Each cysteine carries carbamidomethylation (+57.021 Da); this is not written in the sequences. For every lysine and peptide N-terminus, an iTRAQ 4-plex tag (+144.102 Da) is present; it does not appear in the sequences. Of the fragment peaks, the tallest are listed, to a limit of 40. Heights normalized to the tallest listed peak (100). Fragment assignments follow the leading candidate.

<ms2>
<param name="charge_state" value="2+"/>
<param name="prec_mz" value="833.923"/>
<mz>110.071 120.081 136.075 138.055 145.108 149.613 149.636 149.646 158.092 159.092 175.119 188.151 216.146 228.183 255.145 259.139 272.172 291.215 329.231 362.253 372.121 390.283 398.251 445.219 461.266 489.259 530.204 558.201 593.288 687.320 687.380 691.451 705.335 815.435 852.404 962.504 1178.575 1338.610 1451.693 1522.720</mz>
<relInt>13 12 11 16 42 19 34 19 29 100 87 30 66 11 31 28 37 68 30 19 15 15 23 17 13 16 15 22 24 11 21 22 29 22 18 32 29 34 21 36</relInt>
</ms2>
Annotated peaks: 175.12 (y1 +R); 272.17 (y2 +P); 687.38 (y7); 815.44 (y8 +Q); 962.50 (y9 +F); 1178.58 (y11 +SE); 1338.61 (y12 +C); 1451.69 (y13 +L); 216.15 (b1 +A); 329.23 (b2 +L); 489.26 (b3 +C); 705.34 (b5 +SE); 852.40 (b6 +F); 158.09 (y1-17); 255.15 (y2-17); 687.32 (b5-18); 188.15 (a1); 461.27 (a3); 120.08 (immonium F); 145.11 (tag ion)
Candidates, best first: {"ALCSEFQGSVATPR": "99%"}
Chemical formula: C68[13C]3H115N20[15N]O23S | Theoretical neutral mass: 1665.8266 Da | Protein match: Mannose-binding protein C (Mbl2, P41317) | Residues: 149-162 | Observed mass: 1665.831 Da | Residues whose order the peaks leave open: S4-E5, G8-T12

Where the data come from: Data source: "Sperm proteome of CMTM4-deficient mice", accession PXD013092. The sample was prepared from Mus musculus. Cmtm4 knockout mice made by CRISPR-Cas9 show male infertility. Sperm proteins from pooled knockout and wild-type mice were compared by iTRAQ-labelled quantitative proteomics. Experimental condition: material: sperm; itraq mix: Cmtm4 knockout and wild type. Digestion of the proteins employed trypsin. The instrument was Q Exactive.